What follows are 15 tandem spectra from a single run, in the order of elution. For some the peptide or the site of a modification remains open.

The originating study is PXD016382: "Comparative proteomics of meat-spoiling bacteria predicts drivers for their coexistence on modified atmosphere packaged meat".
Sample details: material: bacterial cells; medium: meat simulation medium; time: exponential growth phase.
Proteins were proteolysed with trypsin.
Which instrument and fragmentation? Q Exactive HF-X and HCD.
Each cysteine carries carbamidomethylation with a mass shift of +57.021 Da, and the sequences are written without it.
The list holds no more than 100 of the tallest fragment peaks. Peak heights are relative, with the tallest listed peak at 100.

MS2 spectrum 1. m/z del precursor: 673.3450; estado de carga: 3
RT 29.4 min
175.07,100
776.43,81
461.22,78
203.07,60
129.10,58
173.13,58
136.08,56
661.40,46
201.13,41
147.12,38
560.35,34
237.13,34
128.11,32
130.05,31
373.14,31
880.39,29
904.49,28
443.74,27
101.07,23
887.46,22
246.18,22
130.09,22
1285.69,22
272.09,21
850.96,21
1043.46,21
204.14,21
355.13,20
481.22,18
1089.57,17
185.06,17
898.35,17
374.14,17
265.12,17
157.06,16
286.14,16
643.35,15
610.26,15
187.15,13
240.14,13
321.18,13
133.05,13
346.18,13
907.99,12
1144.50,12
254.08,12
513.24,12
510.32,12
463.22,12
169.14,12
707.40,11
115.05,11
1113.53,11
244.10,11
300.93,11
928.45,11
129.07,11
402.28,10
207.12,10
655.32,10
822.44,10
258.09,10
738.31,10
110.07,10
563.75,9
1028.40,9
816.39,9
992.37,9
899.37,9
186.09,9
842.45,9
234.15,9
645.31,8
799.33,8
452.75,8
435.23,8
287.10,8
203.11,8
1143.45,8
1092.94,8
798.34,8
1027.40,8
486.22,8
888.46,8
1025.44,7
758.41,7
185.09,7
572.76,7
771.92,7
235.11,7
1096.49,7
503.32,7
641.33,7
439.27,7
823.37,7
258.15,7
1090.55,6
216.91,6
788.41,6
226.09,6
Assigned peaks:
101.07,imm(Q)
129.10,y1-18
130.09,y1-17
147.12,y1
173.13,y3^2
175.07,a2
185.06,b2-18
186.09,int(GGA)
203.07,b2
240.14,int(TGV-18)
246.18,y2
258.15,int(TGV)
374.14,b4
402.28,y4
443.74,y9-18^2
452.75,y9^2
503.32,y5
513.24,b11-17^2
560.35,y6
643.35,y14^2
661.40,y7
707.40,y15^2
758.41,y8-18
771.92,y16^2
776.43,y8
822.44,y17^2
842.45,y18-17^2
850.96,y18^2
887.46,y9-17
904.49,y9
907.99,y19^2
928.45,b9
1089.57,y12
1113.53,b12
1285.69,y14
Candidate: DSNGTEKPVGGAQDTGTGVVK via the M+1 peak 0.99
Explained intensity: 48%
Neutral mass: 2017.013 Da (M+1 peak)

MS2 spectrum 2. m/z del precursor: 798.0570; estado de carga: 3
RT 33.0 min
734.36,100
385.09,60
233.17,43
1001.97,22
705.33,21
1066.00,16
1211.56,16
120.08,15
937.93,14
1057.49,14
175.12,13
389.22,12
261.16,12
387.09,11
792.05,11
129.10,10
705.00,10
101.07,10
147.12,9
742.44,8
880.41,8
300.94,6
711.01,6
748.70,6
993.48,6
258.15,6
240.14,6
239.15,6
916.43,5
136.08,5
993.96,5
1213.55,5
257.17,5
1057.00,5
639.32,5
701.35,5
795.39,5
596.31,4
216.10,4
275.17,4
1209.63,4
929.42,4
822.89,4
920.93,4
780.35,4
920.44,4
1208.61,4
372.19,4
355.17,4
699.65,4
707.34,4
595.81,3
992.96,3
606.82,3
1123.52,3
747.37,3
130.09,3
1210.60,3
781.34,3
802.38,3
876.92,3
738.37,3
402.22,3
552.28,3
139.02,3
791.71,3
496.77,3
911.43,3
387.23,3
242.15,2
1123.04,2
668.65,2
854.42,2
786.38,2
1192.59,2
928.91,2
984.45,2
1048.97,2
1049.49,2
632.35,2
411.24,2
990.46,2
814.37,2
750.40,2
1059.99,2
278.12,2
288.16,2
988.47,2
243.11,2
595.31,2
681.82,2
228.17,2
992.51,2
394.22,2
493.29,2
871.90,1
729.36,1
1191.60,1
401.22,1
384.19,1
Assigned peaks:
101.07,imm(Q)
120.08,imm(F)
129.10,y1-18
130.09,y1-17
136.08,imm(Y)
147.12,y1
233.17,a2
257.17,y2-18
258.15,y2-17
261.16,b2
275.17,y2
372.19,b3-17
389.22,b3
552.28,y4
632.35,b5
639.32,y5
681.82,b11^2
701.35,y11^2
711.01,y17^3
729.36,b6-18
738.37,b12^2
747.37,b6
748.70,y18^3
786.38,b13-18^2
791.71,p-18^3
792.05,p-17^3
795.39,b13^2
802.38,y6
814.37,y13-17^2
822.89,y13^2
871.90,y14-17^2
876.92,b14^2
880.41,y14^2
911.43,b15-18^2
916.43,y7
920.44,b15^2
928.91,y15-18^2
929.42,y15-17^2
937.93,y15^2
990.46,b8
992.96,b16-18^2
1001.97,b16^2
1057.00,y17-18^2
1057.49,y17-17^2
1066.00,y17^2
1123.04,b18^2
Candidate: FIQKDDQDRESINYSYNQK via the M+1 peak 0.99
Explained intensity: 46%
Neutral mass: 2391.149 Da (M+1 peak)

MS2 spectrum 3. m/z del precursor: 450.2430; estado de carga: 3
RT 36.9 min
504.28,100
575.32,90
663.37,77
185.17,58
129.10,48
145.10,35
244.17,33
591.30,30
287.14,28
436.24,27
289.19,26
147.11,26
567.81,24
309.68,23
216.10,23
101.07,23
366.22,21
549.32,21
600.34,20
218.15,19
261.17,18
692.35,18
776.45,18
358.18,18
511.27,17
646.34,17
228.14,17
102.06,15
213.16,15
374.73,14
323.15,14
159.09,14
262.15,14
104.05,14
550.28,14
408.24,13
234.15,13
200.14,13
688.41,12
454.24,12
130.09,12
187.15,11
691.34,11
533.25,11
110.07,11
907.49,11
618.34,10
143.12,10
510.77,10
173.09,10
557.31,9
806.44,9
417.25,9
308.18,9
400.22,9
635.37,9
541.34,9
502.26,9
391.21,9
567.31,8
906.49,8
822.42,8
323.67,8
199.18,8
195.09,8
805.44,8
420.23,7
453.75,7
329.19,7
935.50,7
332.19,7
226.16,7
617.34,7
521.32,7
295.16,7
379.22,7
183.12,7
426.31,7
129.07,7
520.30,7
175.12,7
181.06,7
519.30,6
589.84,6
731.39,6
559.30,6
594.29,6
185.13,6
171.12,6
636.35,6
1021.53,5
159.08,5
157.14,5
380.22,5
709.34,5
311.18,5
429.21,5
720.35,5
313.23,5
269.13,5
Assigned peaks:
102.06,imm(E)
129.10,y1-18
130.09,y1-17
147.11,y1
159.09,imm(W)
234.15,y2
313.23,b3
420.23,y3
426.31,b4
541.34,b5
591.30,y5
720.35,y6
Candidate: KIALDSEGNWSK via the M+1 peak 0.90
Explained intensity: 13%
Neutral mass: 1347.707 Da (M+1 peak)

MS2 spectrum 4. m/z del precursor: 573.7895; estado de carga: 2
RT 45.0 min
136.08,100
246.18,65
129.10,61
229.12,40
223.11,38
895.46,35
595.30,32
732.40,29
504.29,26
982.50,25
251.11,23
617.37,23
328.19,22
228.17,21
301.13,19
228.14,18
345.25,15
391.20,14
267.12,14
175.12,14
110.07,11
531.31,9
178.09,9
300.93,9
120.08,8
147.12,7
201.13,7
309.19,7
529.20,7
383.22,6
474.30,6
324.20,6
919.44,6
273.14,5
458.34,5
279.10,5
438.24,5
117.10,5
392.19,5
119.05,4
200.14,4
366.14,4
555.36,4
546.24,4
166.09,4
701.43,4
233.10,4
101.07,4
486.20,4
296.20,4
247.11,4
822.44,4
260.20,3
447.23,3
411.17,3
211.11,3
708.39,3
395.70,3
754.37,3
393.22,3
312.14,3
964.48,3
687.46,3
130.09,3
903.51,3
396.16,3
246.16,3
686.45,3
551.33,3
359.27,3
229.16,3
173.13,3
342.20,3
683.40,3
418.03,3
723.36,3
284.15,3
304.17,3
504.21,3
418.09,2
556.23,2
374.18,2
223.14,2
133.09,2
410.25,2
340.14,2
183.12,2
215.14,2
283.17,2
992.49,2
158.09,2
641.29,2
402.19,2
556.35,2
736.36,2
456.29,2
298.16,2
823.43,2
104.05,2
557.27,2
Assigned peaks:
136.08,imm(Y)
158.09,y1-17
175.12,y1
223.11,a2
233.10,b2-18
251.11,b2
304.17,y2
309.19,y5^2
342.20,int(DIL)
366.14,int(SYD)
374.18,y3-17
391.20,y3
396.16,b3-18
504.29,y4
529.20,b4
617.37,y5
732.40,y6
895.46,y7
964.48,y8-18
982.50,y8
Candidate: YSYDILSER via the M+1 peak 0.99
Explained intensity: 39%
Neutral mass: 1145.564 Da (M+1 peak)

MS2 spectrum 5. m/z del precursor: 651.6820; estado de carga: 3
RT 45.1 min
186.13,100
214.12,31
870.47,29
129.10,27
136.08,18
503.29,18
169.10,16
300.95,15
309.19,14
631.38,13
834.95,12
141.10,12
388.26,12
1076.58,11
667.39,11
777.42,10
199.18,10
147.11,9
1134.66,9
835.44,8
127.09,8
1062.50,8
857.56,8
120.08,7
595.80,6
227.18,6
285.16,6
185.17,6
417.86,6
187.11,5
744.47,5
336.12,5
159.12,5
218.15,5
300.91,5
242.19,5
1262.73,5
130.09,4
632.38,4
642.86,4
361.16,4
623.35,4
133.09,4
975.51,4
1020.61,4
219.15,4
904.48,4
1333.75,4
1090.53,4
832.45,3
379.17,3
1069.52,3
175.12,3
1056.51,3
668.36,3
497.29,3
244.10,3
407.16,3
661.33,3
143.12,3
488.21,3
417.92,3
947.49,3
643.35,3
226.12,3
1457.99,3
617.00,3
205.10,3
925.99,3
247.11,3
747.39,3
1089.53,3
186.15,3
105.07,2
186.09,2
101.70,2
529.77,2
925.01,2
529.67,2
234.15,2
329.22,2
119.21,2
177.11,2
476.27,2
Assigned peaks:
129.10,y1-18
130.09,y1-17
136.08,imm(Y)
147.11,y1
186.13,a2
199.18,int(LI-28)
214.12,b2
218.15,y2
227.18,int(LI)
242.19,int(IK)
244.10,int(ADG)
285.16,b3
336.12,int(DGY)
388.26,y4
407.16,int(ADGY)
503.29,y5
623.35,y11-17^2
631.38,y6
667.39,y12^2
744.47,y7
777.42,y14^2
834.95,y15^2
857.56,y8
870.47,y16^2
1020.61,y9
1134.66,y10
1262.73,y11
1333.75,y12
Candidate: NVADGYAQNYLIKN[+0.9840]GLAK 0.99
Explained intensity: 60%
Neutral mass: 1952.024 Da

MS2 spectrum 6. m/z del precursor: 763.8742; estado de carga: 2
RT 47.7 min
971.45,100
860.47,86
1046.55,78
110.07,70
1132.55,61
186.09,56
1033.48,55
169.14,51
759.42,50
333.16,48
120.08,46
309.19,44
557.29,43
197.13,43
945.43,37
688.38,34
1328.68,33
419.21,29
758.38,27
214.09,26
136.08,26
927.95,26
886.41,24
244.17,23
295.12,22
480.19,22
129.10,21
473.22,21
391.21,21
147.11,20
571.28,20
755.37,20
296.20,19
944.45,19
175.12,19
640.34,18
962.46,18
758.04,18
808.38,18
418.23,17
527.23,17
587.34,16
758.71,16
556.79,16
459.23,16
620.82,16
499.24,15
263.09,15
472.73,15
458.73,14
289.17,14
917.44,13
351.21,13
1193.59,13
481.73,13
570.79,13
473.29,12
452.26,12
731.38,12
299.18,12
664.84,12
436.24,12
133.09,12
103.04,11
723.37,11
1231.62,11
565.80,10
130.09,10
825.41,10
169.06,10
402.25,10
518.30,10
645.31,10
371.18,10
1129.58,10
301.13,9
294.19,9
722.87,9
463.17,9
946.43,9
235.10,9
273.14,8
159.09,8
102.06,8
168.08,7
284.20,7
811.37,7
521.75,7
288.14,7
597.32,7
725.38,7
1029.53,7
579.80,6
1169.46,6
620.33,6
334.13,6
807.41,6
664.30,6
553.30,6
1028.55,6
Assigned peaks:
120.08,imm(F)
159.09,imm(W)
168.08,b2-18
169.06,b2-17
175.12,y1
186.09,b2
289.17,y2
299.18,int(NAL)
333.16,b3
402.25,y3
463.17,b4-17
473.29,y4
480.19,b4
587.34,y5
688.38,y6
731.38,p-64^2
759.42,y7
860.47,y8
1028.55,y9-18
1029.53,y9-17
1046.55,y9
1129.58,y10-64
1193.59,y10
Candidate: ANFM[+15.9949]WTATNALNR via the M+1 peak 0.99
Explained intensity: 29%
Neutral mass: 1525.734 Da (M+1 peak)

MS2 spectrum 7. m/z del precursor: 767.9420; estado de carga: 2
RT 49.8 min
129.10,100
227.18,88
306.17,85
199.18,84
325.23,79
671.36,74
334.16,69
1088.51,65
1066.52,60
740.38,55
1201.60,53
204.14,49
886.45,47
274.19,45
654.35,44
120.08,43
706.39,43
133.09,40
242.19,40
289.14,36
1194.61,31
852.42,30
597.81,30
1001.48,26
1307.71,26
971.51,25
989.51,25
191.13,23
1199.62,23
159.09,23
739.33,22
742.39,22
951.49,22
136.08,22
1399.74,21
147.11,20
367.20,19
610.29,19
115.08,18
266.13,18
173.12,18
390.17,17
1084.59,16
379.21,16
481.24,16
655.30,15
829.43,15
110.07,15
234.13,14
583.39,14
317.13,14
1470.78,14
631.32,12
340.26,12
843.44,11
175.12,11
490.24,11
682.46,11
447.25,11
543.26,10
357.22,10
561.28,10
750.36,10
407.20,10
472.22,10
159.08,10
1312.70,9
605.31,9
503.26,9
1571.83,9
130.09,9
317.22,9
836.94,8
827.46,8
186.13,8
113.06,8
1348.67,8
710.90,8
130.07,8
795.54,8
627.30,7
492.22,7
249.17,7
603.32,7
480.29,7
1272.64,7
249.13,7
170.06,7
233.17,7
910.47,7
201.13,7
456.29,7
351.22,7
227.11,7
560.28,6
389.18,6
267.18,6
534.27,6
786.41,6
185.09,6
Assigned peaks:
129.10,y1-18
130.09,y1-17
136.08,imm(Y)
147.11,y1
186.13,y2-18
199.18,a2
204.14,y2
227.18,b2
340.26,b3
357.22,int(LKD)
367.20,y3
481.24,y4
583.39,b5
597.81,y10^2
610.29,y5
654.35,y11^2
682.46,b6
710.90,y12^2
739.33,y6
795.54,b7
852.42,y7
951.49,y8
1066.52,y9
1194.61,y10
1307.71,y11
Candidate: LILKDVLEENYGK via the M+1 peak 0.99
Explained intensity: 34%
Neutral mass: 1533.869 Da (M+1 peak)

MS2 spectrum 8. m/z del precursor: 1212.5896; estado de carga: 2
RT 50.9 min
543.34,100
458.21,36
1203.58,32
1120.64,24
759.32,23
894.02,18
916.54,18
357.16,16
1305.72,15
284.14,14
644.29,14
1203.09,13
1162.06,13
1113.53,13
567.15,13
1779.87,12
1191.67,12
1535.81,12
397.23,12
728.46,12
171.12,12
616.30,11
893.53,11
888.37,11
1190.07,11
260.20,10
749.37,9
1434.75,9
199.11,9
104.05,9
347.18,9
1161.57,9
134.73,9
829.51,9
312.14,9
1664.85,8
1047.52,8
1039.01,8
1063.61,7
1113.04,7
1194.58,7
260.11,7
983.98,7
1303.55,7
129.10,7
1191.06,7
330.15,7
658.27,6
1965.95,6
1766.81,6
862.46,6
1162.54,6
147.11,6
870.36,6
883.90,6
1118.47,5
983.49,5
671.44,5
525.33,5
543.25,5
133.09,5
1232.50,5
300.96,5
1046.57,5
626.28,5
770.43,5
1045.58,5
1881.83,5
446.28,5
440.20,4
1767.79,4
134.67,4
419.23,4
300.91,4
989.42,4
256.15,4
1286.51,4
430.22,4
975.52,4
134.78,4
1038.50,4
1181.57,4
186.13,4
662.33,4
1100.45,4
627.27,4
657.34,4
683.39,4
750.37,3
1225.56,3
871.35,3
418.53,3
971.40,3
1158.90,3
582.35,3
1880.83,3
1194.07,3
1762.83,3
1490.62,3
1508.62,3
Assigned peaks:
104.05,imm(M)
129.10,y1-18
147.11,y1
171.12,a2
186.13,int(GK)
199.11,b2
256.15,int(PW-28)
260.11,int(MQ)
260.20,y2
284.14,int(PW)
312.14,b3-18
330.15,b3
357.16,int(PMQ)
397.23,int(PWL)
430.22,a4
440.20,b4-18
446.28,y3
458.21,b4
525.33,y4-18
543.34,y4
616.30,a5
626.28,b5-18
627.27,b5-17
644.29,b5
658.27,int(PMQWD)
671.44,y5
728.46,y6
759.32,b6
829.51,y7
870.36,b7-18
871.35,b7-17
888.37,b7
916.54,y8
971.40,b8-18
983.49,y17^2
989.42,b8
1038.50,y18-18^2
1039.01,y18-17^2
1046.57,y9-17
1047.52,y18^2
1063.61,y9
1100.45,b9-18
1113.04,y19^2
1113.53,y19^2 M+1
1118.47,b9
1120.64,y10
1161.57,y20^2
1191.67,y11
1203.09,p-18^2
1203.58,p-17^2
1232.50,b10
1286.51,b11-17
1303.55,b11
1305.72,y12
1434.75,y13
1490.62,b13-17
1535.81,y14
1664.85,y15
1762.83,y16-17
1779.87,y16
1880.83,b17
1881.83,b17 M+1
1965.95,y17
Candidate: TPMQWDETENAGFSTGKPWLK via the M+1 peak 0.99
Explained intensity: 75%
Neutral mass: 2423.165 Da (M+1 peak)

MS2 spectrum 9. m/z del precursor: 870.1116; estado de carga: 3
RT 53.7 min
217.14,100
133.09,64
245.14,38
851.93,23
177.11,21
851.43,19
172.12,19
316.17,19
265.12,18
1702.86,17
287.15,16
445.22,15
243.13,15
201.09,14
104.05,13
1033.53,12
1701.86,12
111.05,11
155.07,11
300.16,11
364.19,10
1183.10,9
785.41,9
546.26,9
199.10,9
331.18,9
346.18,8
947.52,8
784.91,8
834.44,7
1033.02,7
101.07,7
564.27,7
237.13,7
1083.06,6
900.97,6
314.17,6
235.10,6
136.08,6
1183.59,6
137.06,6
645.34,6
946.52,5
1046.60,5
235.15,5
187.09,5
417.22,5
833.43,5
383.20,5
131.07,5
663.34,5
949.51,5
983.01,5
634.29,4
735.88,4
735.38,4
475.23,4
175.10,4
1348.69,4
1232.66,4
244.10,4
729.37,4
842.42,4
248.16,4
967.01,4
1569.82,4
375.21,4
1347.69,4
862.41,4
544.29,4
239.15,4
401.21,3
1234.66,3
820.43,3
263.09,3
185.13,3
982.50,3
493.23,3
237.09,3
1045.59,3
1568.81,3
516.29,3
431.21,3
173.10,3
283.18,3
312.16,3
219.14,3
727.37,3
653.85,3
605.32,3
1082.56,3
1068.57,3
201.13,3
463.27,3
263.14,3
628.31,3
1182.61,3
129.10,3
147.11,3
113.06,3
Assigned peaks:
104.05,imm(M)
136.08,imm(Y)
217.14,a2
245.14,b2
300.16,int(AEV)
314.17,int(IAE)
316.17,b3
346.18,int(VTY-18)
364.19,int(VTY)
401.21,int(AEVT)
417.22,a4
445.22,b4
493.23,int(EVTY)
516.29,a5
544.29,b5
628.31,int(PTGEDK)
634.29,y5
645.34,b6
842.42,y15-18^2
851.43,y15^2
851.93,y15^2 M+1
862.41,y7
900.97,y16^2
982.50,y17^2
983.01,y17^2 M+1
1033.02,y18^2
1033.53,y18^2 M+1
1082.56,y19^2
1701.86,y15
1702.86,y15 M+1
Candidate: MIAEVTYVPTGEDKVILDHTYVD 0.90
Explained intensity: 44%
Neutral mass: 2607.313 Da

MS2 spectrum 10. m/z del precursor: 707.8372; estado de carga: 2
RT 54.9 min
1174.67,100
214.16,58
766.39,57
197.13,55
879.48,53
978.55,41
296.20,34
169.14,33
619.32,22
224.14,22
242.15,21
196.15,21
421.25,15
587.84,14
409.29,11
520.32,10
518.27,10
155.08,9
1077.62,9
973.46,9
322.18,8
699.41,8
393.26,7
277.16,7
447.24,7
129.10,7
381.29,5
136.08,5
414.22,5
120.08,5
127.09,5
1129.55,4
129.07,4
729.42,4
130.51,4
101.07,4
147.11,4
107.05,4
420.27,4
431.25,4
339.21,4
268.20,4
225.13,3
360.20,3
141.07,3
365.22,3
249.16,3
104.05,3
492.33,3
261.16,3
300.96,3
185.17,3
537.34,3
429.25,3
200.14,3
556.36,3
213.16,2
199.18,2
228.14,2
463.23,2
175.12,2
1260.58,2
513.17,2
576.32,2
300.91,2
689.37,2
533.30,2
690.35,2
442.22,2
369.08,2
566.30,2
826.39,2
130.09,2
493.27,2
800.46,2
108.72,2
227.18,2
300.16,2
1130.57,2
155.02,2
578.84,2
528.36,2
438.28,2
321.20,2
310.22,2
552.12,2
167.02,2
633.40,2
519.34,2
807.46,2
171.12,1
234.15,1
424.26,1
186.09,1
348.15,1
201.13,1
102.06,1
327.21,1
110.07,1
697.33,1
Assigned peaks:
102.06,imm(E)
104.05,imm(M)
120.08,imm(F)
127.09,a2
129.10,y1-18
130.09,y1-17
147.11,y1
155.08,b2
200.14,y2-18
201.13,y2-17
414.22,a5
442.22,b5
566.30,y5
826.39,y7
973.46,y8
1129.55,y10
1260.58,y11
Candidate: GPMGVFEMSNFAK 0.80
Neutral mass: 1413.660 Da

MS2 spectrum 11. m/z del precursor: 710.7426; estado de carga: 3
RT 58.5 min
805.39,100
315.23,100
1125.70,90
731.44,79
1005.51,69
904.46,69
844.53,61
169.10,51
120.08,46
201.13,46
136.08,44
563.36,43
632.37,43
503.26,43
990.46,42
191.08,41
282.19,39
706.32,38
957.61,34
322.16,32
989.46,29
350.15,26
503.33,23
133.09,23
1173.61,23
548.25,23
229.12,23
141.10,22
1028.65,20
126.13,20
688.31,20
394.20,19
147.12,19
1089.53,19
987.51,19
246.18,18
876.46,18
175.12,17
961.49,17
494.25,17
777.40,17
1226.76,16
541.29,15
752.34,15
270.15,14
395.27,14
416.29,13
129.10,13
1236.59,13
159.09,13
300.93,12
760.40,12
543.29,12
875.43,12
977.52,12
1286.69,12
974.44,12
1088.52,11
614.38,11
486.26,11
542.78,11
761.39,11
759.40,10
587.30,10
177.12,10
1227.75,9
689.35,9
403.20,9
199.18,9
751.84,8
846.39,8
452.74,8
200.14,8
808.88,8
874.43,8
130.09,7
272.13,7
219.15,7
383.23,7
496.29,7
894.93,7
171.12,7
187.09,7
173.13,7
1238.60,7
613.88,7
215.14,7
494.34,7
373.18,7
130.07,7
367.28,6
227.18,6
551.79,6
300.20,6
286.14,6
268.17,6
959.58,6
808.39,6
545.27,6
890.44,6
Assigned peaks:
120.08,imm(F)
129.10,y1-18
130.09,y1-17
141.10,int(PA-28)
147.12,y1
169.10,int(PA)
171.12,int(GI)
173.13,int(TV-28)
199.18,int(LL-28)
201.13,int(TV)
227.18,int(LL)
229.12,int(VE)
246.18,y2
270.15,int(TPA)
282.19,int(PAL)
300.20,int(TVV)
373.18,int(DGTV)
394.20,b7-18^2
395.27,int(PALL)
403.20,b7^2
416.29,y4
452.74,b8^2
494.25,b9-18^2
494.34,int(PALLV)
503.26,b9^2
503.33,y5
542.78,b10-18^2
543.29,b10-18^2 M+1
548.25,b4
551.79,b10^2
563.36,y11^2
587.30,b11^2
613.88,y12^2
632.37,y6
688.31,b6-18
706.32,b6
731.44,y7
777.40,a7
805.39,b7
844.53,y8
876.46,a8
904.46,b8
957.61,y9
977.52,a9
987.51,b9-18
1005.51,b9
1028.65,y10
1125.70,y11
1173.61,b11
1226.76,y12
1286.69,b12
Candidate: RFEDGTVVTPALLVESGIVK 0.99
Explained intensity: 64%
Neutral mass: 2129.206 Da

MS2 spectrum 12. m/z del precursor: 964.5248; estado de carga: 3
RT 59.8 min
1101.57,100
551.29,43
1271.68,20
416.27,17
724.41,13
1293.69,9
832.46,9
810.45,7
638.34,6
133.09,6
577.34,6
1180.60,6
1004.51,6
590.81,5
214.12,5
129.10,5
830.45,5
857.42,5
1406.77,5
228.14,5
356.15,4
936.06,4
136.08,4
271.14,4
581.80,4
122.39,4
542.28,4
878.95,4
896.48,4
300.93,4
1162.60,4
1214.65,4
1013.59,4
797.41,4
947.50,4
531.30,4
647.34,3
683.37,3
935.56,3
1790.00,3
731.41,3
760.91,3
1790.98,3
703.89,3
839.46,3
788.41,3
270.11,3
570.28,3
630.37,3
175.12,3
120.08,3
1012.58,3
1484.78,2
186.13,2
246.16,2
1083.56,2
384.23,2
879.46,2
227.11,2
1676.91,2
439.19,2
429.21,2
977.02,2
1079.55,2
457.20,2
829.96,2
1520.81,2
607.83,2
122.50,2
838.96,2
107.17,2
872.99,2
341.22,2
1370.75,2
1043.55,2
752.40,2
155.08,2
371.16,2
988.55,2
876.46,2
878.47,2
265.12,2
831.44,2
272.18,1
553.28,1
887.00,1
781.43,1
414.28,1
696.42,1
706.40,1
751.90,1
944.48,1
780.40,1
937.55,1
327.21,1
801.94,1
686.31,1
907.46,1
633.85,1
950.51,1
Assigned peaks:
120.08,imm(F)
136.08,imm(Y)
155.08,int(PG)
175.12,y1
186.13,int(NV-28)
214.12,int(NV)
227.11,int(PE)
228.14,int(LN)
246.16,y2
265.12,int(TY)
270.11,int(PGD)
271.14,int(NVG)
327.21,int(LNV)
341.22,int(ILN)
356.15,int(PEE)
371.16,int(PGDT)
384.23,int(LNVG)
414.28,b4
416.27,y4
457.20,int(PEET)
531.30,y5
542.28,y11-18^2
551.29,y11^2
570.28,int(PEETI)
577.34,b5
581.80,b10-18^2
590.81,b10^2
607.83,y12^2
630.37,y6
638.34,b11-18^2
647.34,b11^2
683.37,int(PEETIL)
696.42,a6
703.89,b12^2
706.40,b6-18
724.41,b6
731.41,y7
751.90,b13-18^2
752.40,b13-17^2
760.91,b13^2
801.94,b14-17^2
810.45,b14^2
829.96,b15-18^2
830.45,b15-17^2
832.46,y8
838.96,b15^2
839.46,b15^2 M+1
887.00,b16-17^2
947.50,y9
950.51,b8
1004.51,y10
1079.55,b9
1083.56,y11-18
1101.57,y11
1162.60,b10-18
1180.60,b10
1214.65,y12
1271.68,y13
1293.69,b11
1370.75,y14
1406.77,b12
1484.78,y15
1520.81,b13
1676.91,b15
1790.00,b16
Candidate: KLATYFPEETILNVGIPGDTTVDGIAR via the M+1 peak 0.99
Explained intensity: 81%
Neutral mass: 2890.553 Da (M+1 peak)

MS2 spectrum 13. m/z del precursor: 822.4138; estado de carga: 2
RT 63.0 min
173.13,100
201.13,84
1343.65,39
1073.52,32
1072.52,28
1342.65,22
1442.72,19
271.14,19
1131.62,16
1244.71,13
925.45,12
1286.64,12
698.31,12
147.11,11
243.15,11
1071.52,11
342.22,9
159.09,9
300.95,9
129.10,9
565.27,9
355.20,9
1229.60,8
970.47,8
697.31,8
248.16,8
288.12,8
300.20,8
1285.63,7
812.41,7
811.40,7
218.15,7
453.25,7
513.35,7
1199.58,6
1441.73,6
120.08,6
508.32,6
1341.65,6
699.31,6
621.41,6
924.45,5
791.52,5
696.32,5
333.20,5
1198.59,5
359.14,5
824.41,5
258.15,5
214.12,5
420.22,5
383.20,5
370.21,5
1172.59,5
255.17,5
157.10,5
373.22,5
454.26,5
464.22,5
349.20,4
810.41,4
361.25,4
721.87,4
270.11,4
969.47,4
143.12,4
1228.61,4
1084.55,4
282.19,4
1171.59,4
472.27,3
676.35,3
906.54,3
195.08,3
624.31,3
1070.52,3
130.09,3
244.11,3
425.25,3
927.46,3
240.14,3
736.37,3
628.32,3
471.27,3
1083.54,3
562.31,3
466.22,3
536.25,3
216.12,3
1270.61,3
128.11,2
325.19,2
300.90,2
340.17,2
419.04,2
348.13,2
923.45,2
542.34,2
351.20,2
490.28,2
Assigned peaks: no assignments
Candidate: unidentified
Neutral mass: 1642.813 Da

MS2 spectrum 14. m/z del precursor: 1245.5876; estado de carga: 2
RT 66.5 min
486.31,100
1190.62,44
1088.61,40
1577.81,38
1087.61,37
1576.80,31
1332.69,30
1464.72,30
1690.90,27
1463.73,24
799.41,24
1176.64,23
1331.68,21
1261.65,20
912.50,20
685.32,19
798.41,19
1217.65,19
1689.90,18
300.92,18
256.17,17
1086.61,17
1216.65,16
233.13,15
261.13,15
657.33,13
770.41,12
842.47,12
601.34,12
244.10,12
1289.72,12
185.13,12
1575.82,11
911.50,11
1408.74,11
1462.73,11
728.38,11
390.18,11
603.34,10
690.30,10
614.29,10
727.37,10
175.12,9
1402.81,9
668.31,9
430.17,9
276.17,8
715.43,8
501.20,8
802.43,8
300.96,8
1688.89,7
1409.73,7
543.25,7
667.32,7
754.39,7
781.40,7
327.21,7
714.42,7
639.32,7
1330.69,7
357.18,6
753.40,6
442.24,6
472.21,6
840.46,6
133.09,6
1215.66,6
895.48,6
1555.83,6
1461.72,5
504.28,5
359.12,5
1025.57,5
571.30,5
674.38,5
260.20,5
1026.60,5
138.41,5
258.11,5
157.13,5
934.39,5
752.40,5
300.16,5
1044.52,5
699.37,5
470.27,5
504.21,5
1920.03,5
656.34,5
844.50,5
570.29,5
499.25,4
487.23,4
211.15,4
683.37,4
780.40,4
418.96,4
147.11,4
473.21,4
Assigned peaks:
147.11,y1
233.13,a2
260.20,y2
261.13,b2
390.18,b3
504.21,b4
603.34,y5
674.38,y6
690.30,b5
802.43,y7
912.50,y8-18
1190.62,y10
1261.65,y11
1408.74,y12
Candidate: M[+15.9949]IENWDEFFAPYQQAVDELK via the M+1 peak 0.90
Explained intensity: 15%
Neutral mass: 2489.161 Da (M+1 peak)

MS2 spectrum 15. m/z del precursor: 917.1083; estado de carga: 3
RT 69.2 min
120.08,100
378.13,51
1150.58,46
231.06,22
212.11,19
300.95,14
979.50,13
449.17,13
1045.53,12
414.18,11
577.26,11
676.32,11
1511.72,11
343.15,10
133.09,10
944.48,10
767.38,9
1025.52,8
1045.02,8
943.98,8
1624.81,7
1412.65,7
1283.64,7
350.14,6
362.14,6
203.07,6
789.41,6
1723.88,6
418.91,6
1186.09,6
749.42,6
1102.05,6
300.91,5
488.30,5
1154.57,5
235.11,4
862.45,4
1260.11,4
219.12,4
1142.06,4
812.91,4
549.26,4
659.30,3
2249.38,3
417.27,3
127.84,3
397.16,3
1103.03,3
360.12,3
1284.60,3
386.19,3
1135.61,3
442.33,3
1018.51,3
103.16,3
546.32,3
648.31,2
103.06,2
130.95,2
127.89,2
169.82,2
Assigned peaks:
120.08,imm(F)
203.07,a2
212.11,int(PN)
219.12,int(FA)
231.06,b2
235.11,int(AY)
343.15,int(PNM)
350.14,a3
360.12,b3-18
378.13,b3
414.18,int(APNM)
417.27,y3
449.17,b4
488.30,y4
676.32,int(PNMAYV)
749.42,y6
812.91,y13^2
862.45,y14^2
943.98,y15^2
944.48,y15^2 M+1
979.50,y16^2
1025.52,y8
1045.02,y17^2
1102.05,y18^2
1142.06,y19-17^2
1150.58,y19^2
1154.57,y9
1186.09,y20^2
1283.64,y10
1412.65,y11
1511.72,y12
1624.81,y13
1723.88,y14
Candidate: DDFAPNMAYVIVEEEFENFANRK via the M+1 peak 0.99
Explained intensity: 76%
Neutral mass: 2748.303 Da (M+1 peak)